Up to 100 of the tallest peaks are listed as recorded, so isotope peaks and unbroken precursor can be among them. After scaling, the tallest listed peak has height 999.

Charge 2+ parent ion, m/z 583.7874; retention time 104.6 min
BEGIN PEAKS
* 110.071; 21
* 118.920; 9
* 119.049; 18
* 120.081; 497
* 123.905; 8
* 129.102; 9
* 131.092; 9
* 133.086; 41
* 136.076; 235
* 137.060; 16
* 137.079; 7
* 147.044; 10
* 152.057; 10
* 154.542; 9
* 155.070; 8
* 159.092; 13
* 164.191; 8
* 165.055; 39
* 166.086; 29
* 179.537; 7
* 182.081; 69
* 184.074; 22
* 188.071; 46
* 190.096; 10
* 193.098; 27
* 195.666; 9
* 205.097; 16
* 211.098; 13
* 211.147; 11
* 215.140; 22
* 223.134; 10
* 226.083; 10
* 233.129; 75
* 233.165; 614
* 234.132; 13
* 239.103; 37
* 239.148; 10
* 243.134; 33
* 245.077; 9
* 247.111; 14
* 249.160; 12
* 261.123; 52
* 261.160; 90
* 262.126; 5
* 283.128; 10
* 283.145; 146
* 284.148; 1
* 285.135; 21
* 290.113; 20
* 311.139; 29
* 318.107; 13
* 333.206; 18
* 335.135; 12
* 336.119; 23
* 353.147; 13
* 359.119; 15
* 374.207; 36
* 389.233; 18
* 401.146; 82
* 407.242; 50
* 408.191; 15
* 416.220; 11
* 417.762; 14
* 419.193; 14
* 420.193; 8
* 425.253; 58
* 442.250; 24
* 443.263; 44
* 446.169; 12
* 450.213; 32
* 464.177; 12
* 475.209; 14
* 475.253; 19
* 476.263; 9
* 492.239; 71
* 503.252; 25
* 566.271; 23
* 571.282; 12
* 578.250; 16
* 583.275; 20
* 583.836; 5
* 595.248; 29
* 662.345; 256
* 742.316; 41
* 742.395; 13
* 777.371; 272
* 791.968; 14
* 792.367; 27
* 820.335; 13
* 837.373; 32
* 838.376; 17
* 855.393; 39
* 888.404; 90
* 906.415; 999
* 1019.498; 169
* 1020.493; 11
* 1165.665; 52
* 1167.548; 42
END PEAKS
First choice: FLEDGIRMW
ID confidence: firm
Modified residues: none
Theoretical neutral mass: 1165.5590 Da
Precursor error: +1.1 ppm
Backbone bonds with an ion: 7 of 8
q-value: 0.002
Measured neutral mass: 1165.560 Da
Order not shown by the fragments: G5-I6
Peak labels:
m/z 120.081: Imm-F
m/z 159.092: Imm-W
m/z 205.097: y1
m/z 215.140: int LE-CO
m/z 233.165: a2
m/z 243.134: int LE
m/z 245.077: int ED
m/z 261.160: b2
m/z 416.220: b7++
m/z 475.209: y3-NH3
m/z 492.239: y3
m/z 662.345: y5
m/z 777.371: y6
m/z 888.404: y7-H2O
m/z 906.415: y7
m/z 1019.498: y8
m/z 1020.493: y8 isotope

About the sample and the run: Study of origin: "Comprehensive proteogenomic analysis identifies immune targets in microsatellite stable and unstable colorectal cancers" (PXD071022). Organism of origin: Homo sapiens. Sample details: material: primary tumor tissue (colon); clinical group: gastrointestinal stromal tumor; extract: HLA class I peptides (W6/32 immunoprecipitation). No protease step here; the peptides were measured undigested. Spectrometer: Orbitrap Ascend.